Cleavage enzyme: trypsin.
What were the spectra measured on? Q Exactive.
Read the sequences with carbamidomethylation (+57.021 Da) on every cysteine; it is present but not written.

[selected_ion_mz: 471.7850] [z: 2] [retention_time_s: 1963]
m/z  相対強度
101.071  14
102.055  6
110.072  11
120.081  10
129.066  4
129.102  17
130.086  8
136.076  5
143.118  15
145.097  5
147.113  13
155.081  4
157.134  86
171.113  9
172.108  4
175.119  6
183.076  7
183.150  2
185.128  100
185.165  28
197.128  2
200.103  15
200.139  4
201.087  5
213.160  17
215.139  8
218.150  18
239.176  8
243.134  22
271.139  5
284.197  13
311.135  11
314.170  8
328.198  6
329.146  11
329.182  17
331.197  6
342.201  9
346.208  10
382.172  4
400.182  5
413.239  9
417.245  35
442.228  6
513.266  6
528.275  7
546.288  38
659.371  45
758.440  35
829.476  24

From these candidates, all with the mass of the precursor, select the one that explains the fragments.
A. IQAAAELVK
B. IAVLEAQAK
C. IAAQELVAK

B, sequence IAVLEAQAK. For the b and y ions, the match counts are 2 for A, 10 for B and 6 for C.

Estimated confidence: 0.99
Fragment ions: y1 at 147.113; y2 at 218.150; y3 at 346.208; y4 at 417.245; y5 at 546.288; y6 at 659.371; y7 at 758.440; y8 at 829.476; b2 at 185.128; b3 at 284.197; y1-H2O at 129.102; y1-NH3 at 130.086; y2-H2O at 200.139; y3-H2O at 328.198; y3-NH3 at 329.182; y5-H2O at 528.275; a2 at 157.134; internal AV-CO at 143.118; internal AV at 171.113; internal AQ-CO at 172.108; internal EA-H2O at 183.076; internal VL-CO at 185.165; internal AQ at 200.103; internal EA at 201.087; internal VL at 213.160; internal LE-CO at 215.139; internal LE at 243.134; internal AQA at 271.139; internal EAQ-H2O at 311.135; internal LEA at 314.170; internal EAQ at 329.146; internal VLE at 342.201; internal EAQA at 400.182; internal AVLE at 413.239; internal LEAQ at 442.228; immonium Q at 101.071; immonium E at 102.055